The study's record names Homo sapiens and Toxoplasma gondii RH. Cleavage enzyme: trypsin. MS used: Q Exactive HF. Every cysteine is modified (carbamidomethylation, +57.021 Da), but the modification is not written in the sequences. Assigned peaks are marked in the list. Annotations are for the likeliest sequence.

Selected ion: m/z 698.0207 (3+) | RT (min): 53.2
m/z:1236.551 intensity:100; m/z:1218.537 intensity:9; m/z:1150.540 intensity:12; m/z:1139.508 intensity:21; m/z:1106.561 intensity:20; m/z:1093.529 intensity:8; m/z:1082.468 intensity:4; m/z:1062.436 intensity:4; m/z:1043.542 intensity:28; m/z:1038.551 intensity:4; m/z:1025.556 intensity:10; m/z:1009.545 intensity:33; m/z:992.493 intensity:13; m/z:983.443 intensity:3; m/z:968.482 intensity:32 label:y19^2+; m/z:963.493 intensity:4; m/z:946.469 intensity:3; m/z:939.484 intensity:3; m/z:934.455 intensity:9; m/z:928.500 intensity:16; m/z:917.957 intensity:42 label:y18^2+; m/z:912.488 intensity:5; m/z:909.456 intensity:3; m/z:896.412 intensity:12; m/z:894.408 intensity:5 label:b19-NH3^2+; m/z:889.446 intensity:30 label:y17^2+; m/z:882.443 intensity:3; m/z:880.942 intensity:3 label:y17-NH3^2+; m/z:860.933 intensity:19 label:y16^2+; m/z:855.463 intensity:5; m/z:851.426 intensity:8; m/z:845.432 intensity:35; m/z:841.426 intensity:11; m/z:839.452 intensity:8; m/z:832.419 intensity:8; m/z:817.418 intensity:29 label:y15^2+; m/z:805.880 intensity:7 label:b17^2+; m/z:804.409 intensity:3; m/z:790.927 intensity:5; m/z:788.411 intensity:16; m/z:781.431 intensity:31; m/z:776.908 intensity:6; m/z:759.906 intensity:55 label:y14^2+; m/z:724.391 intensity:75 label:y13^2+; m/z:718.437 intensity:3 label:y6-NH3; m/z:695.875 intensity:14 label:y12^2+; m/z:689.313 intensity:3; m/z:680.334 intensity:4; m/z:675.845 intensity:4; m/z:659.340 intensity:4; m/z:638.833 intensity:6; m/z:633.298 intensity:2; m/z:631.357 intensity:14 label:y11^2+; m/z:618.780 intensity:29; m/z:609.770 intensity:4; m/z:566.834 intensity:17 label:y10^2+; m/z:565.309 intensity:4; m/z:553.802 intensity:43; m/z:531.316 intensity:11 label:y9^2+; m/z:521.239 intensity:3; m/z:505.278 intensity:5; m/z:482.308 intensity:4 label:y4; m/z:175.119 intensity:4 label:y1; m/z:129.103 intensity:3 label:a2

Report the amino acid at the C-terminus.
Residue: arginine (R).

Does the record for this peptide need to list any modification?
The answer is no.

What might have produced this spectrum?
GVTGGSDAGEEAPQTPRPPLR 99%